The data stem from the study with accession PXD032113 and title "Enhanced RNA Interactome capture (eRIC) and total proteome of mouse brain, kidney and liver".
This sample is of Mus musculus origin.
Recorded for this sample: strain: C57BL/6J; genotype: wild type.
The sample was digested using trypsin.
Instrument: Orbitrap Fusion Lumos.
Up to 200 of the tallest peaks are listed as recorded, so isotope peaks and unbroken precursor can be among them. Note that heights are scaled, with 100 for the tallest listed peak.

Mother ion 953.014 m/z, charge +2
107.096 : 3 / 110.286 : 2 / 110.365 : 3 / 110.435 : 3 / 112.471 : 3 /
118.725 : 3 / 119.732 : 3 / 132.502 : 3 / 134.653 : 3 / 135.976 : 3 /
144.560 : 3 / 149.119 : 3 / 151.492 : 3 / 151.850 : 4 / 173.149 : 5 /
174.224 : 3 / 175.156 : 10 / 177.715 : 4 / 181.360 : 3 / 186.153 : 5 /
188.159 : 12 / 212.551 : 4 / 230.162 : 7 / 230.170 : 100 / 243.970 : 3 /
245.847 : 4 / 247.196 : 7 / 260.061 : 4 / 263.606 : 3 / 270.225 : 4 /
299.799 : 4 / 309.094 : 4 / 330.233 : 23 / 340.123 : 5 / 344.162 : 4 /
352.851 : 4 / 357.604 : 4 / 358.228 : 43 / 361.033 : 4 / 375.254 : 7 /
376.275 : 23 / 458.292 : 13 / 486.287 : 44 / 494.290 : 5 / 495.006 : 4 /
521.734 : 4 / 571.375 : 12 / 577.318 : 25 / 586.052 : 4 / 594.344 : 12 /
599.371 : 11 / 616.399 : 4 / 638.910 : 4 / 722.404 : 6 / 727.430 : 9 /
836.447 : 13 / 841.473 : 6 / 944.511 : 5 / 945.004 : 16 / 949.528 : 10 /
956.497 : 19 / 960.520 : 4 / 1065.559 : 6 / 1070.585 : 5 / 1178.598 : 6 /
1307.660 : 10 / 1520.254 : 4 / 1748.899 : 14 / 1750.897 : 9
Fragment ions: whole tag at 230.170, a1 at 330.233, b1 at 358.228, y1 at 376.275, a2 at 458.292, b2 at 486.287, a3 at 571.375, y2-NH3 at 577.318, y2 at 594.344, b3 at 599.371, y3 at 722.404, b4 at 727.430, y4 at 836.447, b5 at 841.473, y5 at 949.528, b6 at 956.497, y7 at 1178.598
Best hit: [+229.1629]-QQIQNDLNQW[+31.9898]K[+229.1629] 90%
Modifications: a TMT 6/10/11-plex tag on the N-terminus, dioxidation on W10 and a TMT 6/10/11-plex tag on K11
Calculated mass: 1904.0158 Da
Share of listed intensity explained: 60%
Backbone bonds with an ion: 10 of 10